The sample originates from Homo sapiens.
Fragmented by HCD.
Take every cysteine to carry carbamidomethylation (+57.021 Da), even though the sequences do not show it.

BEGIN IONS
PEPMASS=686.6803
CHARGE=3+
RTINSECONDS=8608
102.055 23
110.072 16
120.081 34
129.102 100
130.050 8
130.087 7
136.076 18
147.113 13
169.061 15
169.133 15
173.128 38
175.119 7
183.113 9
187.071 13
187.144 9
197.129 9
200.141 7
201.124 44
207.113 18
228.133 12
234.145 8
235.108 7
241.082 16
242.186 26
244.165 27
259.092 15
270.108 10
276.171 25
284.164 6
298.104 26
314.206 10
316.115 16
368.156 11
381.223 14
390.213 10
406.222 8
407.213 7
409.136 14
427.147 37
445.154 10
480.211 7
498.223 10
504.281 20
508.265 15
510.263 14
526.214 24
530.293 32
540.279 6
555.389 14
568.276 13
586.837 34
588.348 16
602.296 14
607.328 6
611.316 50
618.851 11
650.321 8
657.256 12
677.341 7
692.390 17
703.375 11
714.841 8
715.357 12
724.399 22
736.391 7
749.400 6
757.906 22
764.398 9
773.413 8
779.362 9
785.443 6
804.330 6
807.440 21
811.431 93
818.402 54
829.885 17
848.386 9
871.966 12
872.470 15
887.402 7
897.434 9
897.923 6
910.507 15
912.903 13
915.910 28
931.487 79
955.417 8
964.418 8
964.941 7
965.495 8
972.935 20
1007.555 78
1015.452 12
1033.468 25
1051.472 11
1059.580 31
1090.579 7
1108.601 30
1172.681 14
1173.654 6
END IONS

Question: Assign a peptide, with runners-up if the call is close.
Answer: {"EGEEVMFKTPVSITEHPK": "firm, 99%"}

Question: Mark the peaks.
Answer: 147.113 (y1), 244.165 (y2), 381.223 (y3), 510.263 (y4), 611.316 (y5), 724.399 (y6), 811.431 (y7), 406.222 (y7(2+)), 910.507 (y8), 1007.555 (y9), 504.281 (y9(2+)), 1108.601 (y10), 618.851 (y11(2+)), 692.390 (y12(2+)), 757.906 (y13(2+)), 807.440 (y14(2+)), 871.966 (y15(2+)), 187.071 (b2), 316.115 (b3), 445.154 (b4), 1051.472 (b9), 129.102 (y1-H2O), 130.087 (y1-NH3), 1090.579 (y10-H2O), 749.400 (y13-NH3(2+)), 169.061 (b2-H2O), 298.104 (b3-H2O), 427.147 (b4-H2O), 526.214 (b5-H2O), 657.256 (b6-H2O), 804.330 (b7-H2O), 1033.468 (b9-H2O), 715.357 (b13-H2O(2+)), 102.055 (a1), 169.133 (internal-PV-CO), 197.129 (internal-PV), 241.082 (internal-EE-H2O), 259.092 (internal-EE), 276.171 (internal-FK), 368.156 (internal-TEH), 407.213 (internal-MFK), 110.072 (H immonium), 120.081 (F immonium), 872.470 (y15(2+) isotope)
Apparently also in the isolation window: SILKIDDVVNTR, 2+, precursor 686.89. Ions: 175.119 (y1), 201.124 (b2), 314.206 (b3), 390.213 (y3), 555.389 (b5), 588.348 (y5), 703.375 (y6), 785.443 (b7), 818.402 (y7), 931.487 (y8), 1059.580 (y9)